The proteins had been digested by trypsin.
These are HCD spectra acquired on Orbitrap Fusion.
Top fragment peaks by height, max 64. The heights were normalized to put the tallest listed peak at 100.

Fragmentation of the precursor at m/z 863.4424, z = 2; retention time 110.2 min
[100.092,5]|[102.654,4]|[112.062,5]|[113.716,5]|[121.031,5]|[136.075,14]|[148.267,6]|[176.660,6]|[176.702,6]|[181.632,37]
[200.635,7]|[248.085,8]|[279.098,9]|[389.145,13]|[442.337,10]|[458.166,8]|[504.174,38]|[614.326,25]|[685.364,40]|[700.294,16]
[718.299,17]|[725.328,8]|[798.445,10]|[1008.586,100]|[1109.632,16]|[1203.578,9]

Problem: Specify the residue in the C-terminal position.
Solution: Arginine [R].

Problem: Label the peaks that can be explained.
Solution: 136.08 -> immonium Y, 279.10 -> int. YD, 389.15 -> b3, 504.17 -> b4, 614.33 -> y5, 685.36 -> y6, 700.29 -> b6-H2O, 718.30 -> b6, 798.45 -> y7, 1008.59 -> y9, 1109.63 -> y10

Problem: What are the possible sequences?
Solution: {"(pyro)-QNYDLTPLIAPNLDR": 0.99}

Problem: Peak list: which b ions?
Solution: b3, b4 and b6.